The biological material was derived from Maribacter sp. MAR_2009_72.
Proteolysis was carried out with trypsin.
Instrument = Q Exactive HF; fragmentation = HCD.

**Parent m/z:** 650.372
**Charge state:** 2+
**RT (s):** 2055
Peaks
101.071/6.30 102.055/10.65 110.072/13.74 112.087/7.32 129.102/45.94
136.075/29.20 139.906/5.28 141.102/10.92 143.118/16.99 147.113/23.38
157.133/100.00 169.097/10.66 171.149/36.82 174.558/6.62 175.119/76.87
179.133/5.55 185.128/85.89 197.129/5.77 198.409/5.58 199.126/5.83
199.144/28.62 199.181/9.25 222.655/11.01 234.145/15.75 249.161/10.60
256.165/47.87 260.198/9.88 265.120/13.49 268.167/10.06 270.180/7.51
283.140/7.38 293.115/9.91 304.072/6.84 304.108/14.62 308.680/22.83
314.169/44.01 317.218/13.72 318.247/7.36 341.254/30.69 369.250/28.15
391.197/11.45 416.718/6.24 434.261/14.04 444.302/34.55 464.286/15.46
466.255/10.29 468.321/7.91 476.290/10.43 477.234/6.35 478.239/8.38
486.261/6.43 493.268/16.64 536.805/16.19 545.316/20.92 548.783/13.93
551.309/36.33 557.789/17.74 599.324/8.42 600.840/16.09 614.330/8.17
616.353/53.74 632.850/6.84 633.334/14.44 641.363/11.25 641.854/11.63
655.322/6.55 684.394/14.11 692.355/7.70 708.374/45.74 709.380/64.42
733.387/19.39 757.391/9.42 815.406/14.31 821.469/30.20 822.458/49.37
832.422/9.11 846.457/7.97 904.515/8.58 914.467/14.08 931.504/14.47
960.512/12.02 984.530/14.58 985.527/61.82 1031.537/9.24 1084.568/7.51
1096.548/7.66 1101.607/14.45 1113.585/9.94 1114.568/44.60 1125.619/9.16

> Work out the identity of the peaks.
y(1) +R (175.119), y(3) +IR (444.302), y(5) +GD (616.353), y(7) +TD (832.422), y(7)++ (416.718), y(8) +V (931.504), y(8)++ (466.255), y(10) +GI (1101.607), y(10)++ (551.309), y(11)++ +V (600.840), b(2) +VV (199.144), b(3) +G (256.165), b(4) +I (369.250), b(5) +V (468.321), b(7) +TD (684.394), b(11) (1125.619), y(5)-NH3 (599.324), y(7)-NH3 (815.406), y(8)-NH3 (914.467), y(10)-NH3 (1084.568), a(2) (171.149), a(4) (341.254), parent-H2O++ (641.363), parent-NH3++ (641.854), int. VGI (270.180), imm. R-NH3 (112.087)

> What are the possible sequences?
VVGIVTDGDIRR
P(correct): 99%
Not ruled out: none

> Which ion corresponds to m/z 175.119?
The peak at m/z 175.119 belongs to y(1), i.e. the last residue (R), charge 1+.

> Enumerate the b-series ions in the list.
b2, b3, b4, b5, b7 and b11.

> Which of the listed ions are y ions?
y1, y3, y5, y7, y8, y10 and y11.